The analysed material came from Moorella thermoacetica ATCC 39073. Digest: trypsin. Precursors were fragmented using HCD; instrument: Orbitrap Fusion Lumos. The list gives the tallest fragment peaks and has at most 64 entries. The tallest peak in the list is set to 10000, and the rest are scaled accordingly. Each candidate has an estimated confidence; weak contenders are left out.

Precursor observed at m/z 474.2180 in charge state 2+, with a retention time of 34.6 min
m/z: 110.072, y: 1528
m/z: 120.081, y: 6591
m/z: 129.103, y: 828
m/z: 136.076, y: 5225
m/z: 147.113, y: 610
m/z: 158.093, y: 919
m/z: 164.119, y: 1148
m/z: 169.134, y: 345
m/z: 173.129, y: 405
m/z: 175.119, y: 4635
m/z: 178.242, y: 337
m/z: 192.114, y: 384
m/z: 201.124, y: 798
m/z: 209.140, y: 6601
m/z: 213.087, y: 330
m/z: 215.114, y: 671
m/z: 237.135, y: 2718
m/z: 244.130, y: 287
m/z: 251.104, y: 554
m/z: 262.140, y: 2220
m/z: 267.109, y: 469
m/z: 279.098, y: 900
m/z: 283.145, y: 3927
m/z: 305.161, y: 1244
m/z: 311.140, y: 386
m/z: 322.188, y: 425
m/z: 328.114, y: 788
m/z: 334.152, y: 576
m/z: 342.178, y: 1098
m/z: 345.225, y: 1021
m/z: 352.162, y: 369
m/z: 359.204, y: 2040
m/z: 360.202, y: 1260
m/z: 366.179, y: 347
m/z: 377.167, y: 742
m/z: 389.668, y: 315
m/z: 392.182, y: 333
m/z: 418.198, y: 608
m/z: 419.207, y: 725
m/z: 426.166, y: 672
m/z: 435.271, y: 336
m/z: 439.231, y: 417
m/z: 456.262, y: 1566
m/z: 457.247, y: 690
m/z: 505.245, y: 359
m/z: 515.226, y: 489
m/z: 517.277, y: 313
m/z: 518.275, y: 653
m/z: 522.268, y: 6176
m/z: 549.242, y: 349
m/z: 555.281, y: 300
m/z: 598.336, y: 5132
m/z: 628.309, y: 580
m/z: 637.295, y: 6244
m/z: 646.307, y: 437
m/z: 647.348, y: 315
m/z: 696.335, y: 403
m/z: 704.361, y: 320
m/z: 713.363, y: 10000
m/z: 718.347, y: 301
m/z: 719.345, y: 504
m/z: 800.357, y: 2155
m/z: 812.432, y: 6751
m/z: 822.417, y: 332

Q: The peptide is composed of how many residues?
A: It contains 7 residues.

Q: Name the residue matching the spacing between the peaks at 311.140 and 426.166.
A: The residue mass of aspartate (D) is 115.027, which matches the gap of 115.026.

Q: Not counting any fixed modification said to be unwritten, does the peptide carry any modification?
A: No, none.

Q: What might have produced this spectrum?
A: FYDYPSR - 0.99

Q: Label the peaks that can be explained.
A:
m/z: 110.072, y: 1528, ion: n/a
m/z: 120.081, y: 6591, ion: Imm-F
m/z: 129.103, y: 828, ion: n/a
m/z: 136.076, y: 5225, ion: Imm-Y
m/z: 147.113, y: 610, ion: n/a
m/z: 158.093, y: 919, ion: y1-NH3
m/z: 164.119, y: 1148, ion: n/a
m/z: 169.134, y: 345, ion: n/a
m/z: 173.129, y: 405, ion: n/a
m/z: 175.119, y: 4635, ion: y1
m/z: 178.242, y: 337, ion: n/a
m/z: 192.114, y: 384, ion: n/a
m/z: 201.124, y: 798, ion: n/a
m/z: 209.140, y: 6601, ion: n/a
m/z: 213.087, y: 330, ion: n/a
m/z: 215.114, y: 671, ion: n/a
m/z: 237.135, y: 2718, ion: n/a
m/z: 244.130, y: 287, ion: n/a
m/z: 251.104, y: 554, ion: int. YD-CO
m/z: 262.140, y: 2220, ion: n/a
m/z: 267.109, y: 469, ion: n/a
m/z: 279.098, y: 900, ion: int. YD
m/z: 283.145, y: 3927, ion: a2
m/z: 305.161, y: 1244, ion: n/a
m/z: 311.140, y: 386, ion: b2
m/z: 322.188, y: 425, ion: n/a
m/z: 328.114, y: 788, ion: n/a
m/z: 334.152, y: 576, ion: n/a
m/z: 342.178, y: 1098, ion: y3-NH3
m/z: 345.225, y: 1021, ion: n/a
m/z: 352.162, y: 369, ion: n/a
m/z: 359.204, y: 2040, ion: y3
m/z: 360.202, y: 1260, ion: n/a
m/z: 366.179, y: 347, ion: n/a
m/z: 377.167, y: 742, ion: n/a
m/z: 389.668, y: 315, ion: n/a
m/z: 392.182, y: 333, ion: n/a
m/z: 418.198, y: 608, ion: n/a
m/z: 419.207, y: 725, ion: n/a
m/z: 426.166, y: 672, ion: b3
m/z: 435.271, y: 336, ion: n/a
m/z: 439.231, y: 417, ion: n/a
m/z: 456.262, y: 1566, ion: n/a
m/z: 457.247, y: 690, ion: n/a
m/z: 505.245, y: 359, ion: y4-NH3
m/z: 515.226, y: 489, ion: n/a
m/z: 517.277, y: 313, ion: n/a
m/z: 518.275, y: 653, ion: n/a
m/z: 522.268, y: 6176, ion: y4
m/z: 549.242, y: 349, ion: n/a
m/z: 555.281, y: 300, ion: n/a
m/z: 598.336, y: 5132, ion: n/a
m/z: 628.309, y: 580, ion: n/a
m/z: 637.295, y: 6244, ion: y5
m/z: 646.307, y: 437, ion: n/a
m/z: 647.348, y: 315, ion: n/a
m/z: 696.335, y: 403, ion: n/a
m/z: 704.361, y: 320, ion: n/a
m/z: 713.363, y: 10000, ion: n/a
m/z: 718.347, y: 301, ion: n/a
m/z: 719.345, y: 504, ion: n/a
m/z: 800.357, y: 2155, ion: y6
m/z: 812.432, y: 6751, ion: n/a
m/z: 822.417, y: 332, ion: n/a

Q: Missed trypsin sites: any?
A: No missed sites.